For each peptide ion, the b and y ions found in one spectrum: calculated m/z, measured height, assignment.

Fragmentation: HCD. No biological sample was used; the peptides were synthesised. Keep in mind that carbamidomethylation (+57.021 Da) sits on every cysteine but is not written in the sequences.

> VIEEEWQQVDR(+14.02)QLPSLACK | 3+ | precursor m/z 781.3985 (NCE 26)
	213.160; 19 (b2)
	307.143; 1 (y2)
	338.178; 1 (y6 2+)
	342.202; 3 (b3)
	378.181; 1 (y3)
	471.245; 2 (b4)
	543.808; 1 (y9 2+)
	600.288; 3 (b5)
	601.322; 4 (y10 2+)
	650.856; 4 (y11 2+)
	675.349; 18 (y6)
	713.852; 1 (b11 2+)
	714.885; 8 (y12 2+)
	777.881; 4 (b12 2+)
	778.914; 10 (y13 2+)
	834.423; 4 (b13 2+)
	871.954; 21 (y14 2+)
	936.475; 17 (y15 2+)
	1000.997; 31 (y16 2+)
	1065.518; 100 (y17 2+)
	1122.060; 5 (y18 2+)

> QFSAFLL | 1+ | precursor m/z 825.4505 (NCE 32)
	245.186; 27 (y2)
	276.134; 100 (b2)
	363.166; 51 (b3)
	434.203; 54 (b4)
	581.272; 36 (b5)
	694.356; 16 (b6)

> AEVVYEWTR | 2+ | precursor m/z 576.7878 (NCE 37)
	175.119; 15 (y1)
	201.087; 100 (b2)
	276.167; 6 (y2)
	300.155; 29 (b3)
	399.224; 1 (b4)
	427.214; 2 (y6 2+)
	462.246; 24 (y3)
	591.289; 20 (y4)
	754.352; 74 (y5)
	853.420; 49 (y6)
	952.489; 26 (y7)

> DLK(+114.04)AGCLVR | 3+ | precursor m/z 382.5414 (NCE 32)
	175.119; 57 (y1)
	194.139; 2 (y3 2+)
	229.118; 11 (b2)
	236.132; 2 (b3 2+)
	274.155; 6 (y4 2+)
	274.187; 50 (y2)
	387.271; 68 (y3)
	459.253; 4 (y7 2+)
	471.256; 24 (b3)
	542.293; 4 (b4)
	547.302; 34 (y4)
	604.324; 100 (y5)
	675.361; 91 (y6)

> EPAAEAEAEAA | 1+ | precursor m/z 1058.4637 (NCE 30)
	227.103; 15 (b2)
	298.140; 99 (b3)
	369.177; 100 (b4)
	498.219; 39 (b5)
	569.257; 100 (b6)
	698.299; 21 (b7)
	769.336; 50 (b8)
	969.416; 26 (b10)

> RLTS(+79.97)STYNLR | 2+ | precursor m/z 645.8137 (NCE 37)
	175.119; 100 (y1)
	270.192; 15 (b2)
	288.203; 12 (y2)
	371.240; 9 (b3)
	402.246; 5 (y3)
	565.309; 14 (y4)
	666.357; 12 (y5)
	726.318; 3 (b6)
	753.389; 31 (y6)
	1003.424; 4 (b8)

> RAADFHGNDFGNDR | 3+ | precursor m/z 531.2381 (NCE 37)
	175.119; 23 (y1)
	290.146; 2 (y2)
	299.183; 3 (b3)
	349.672; 14 (b6 2+)
	378.183; 9 (b7 2+)
	404.189; 2 (y3)
	414.210; 100 (b4)
	435.204; 6 (b8 2+)
	461.210; 14 (y4)
	492.718; 14 (b9 2+)
	516.218; 8 (y9 2+)
	561.278; 59 (b5)
	589.752; 1 (y10 2+)
	594.763; 1 (b11 2+)
	608.279; 32 (y5)
	698.337; 3 (b6)
	723.306; 8 (y6)
	837.349; 9 (y7)
	894.370; 32 (y8)

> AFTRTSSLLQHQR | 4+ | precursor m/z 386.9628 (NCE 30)
	175.119; 30 (y1)
	219.113; 9 (b2)
	220.622; 23 (y3 2+)
	284.651; 3 (y4 2+)
	303.178; 36 (y2)
	341.193; 14 (y5 2+)
	409.230; 2 (y10 3+)
	440.236; 100 (y3)
	442.913; 40 (y11 3+)
	491.936; 24 (y12 3+)
	535.291; 3 (y9 2+)
	568.295; 95 (y4)
	663.865; 6 (y11 2+)
	664.341; 11 (b6)
	681.379; 41 (y5)

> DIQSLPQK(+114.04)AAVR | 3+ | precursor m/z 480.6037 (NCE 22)
	175.119; 2 (y1)
	229.118; 20 (b2)
	274.187; 3 (y2)
	329.703; 7 (y5 2+)
	345.224; 7 (y3)
	357.177; 8 (b3)
	393.733; 1 (y6 2+)
	416.262; 12 (y4)
	442.259; 100 (y7 2+)
	444.209; 4 (b4)
	498.801; 11 (y8 2+)
	512.775; 2 (b8 2+)
	542.317; 28 (y9 2+)
	557.293; 2 (b5)
	606.346; 52 (y10 2+)
	658.399; 5 (y5)
	883.511; 11 (y7)

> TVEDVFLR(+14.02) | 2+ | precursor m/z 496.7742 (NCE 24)
	189.135; 3 (y1)
	201.123; 38 (b2)
	302.219; 3 (y2)
	330.166; 4 (b3)
	396.716; 1 (y6 2+)
	445.193; 3 (b4)
	446.250; 3 (y7 2+)
	449.287; 12 (y3)
	548.355; 8 (y4)
	663.382; 18 (y5)
	792.425; 100 (y6)
	891.493; 2 (y7)